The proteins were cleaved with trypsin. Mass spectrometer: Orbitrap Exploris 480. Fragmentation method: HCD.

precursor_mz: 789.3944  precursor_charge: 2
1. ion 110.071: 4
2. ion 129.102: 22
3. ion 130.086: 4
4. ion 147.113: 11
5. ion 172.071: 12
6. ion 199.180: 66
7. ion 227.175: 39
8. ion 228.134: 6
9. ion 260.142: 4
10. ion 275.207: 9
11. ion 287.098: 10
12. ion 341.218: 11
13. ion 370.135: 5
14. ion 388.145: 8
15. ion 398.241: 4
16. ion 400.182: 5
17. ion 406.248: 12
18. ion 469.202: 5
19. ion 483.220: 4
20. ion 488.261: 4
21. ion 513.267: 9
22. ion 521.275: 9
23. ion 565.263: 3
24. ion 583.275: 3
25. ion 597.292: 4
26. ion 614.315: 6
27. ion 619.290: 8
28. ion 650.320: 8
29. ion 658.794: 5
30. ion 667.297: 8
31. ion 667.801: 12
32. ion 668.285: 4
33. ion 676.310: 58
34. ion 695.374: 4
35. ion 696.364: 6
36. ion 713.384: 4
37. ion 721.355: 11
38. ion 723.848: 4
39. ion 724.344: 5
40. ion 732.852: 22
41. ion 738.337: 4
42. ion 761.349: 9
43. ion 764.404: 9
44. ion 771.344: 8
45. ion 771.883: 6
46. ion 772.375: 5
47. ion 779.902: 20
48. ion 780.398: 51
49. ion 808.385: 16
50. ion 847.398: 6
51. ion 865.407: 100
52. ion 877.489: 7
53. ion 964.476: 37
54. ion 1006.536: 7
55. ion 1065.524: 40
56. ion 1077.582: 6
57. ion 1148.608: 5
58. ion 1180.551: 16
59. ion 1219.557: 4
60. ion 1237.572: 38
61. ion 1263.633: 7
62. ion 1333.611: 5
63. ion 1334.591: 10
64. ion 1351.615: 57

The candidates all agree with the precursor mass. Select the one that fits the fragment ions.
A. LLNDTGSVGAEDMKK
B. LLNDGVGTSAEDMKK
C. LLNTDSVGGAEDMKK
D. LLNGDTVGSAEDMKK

LLNGDTVGSAEDMKK, option D. b and y ions with a match: 15 for A, 16 for B, 13 for C and 22 for D.

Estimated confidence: very high, 99%
Fragment matches: 129.10 y1-18, 130.09 y1-17, 147.11 y1, 172.07 internal NG, 199.18 a2, 227.18 b2, 228.13 internal LN, 260.14 internal MK, 275.21 y2, 287.10 internal NGD, 341.22 b3, 388.15 internal NGDT, 398.24 b4, 400.18 internal LNGD, 406.25 y3, 513.27 b5, 521.28 y4, 597.29 b6-17, 614.32 b6, 619.29 y12^2+, 650.32 y5, 667.80 y13-17^2+, 676.31 y13^2+, 695.37 b7-18, 713.38 b7, 721.36 y6, 723.85 y14-18^2+, 724.34 y14-17^2+, 732.85 y14^2+, 808.39 y7, 847.40 y8-18, 865.41 y8, 964.48 y9, 1065.52 y10, 1180.55 y11, 1219.56 y12-18, 1237.57 y12, 1333.61 y13-18, 1334.59 y13-17, 1351.62 y13
Probable second peptide in the scan: QGKDAAEIYIQQGR (2+, m/z 788.91): 764.40 y6, 877.49 y7, 1006.54 y8, 1148.61 y10, 1263.63 y11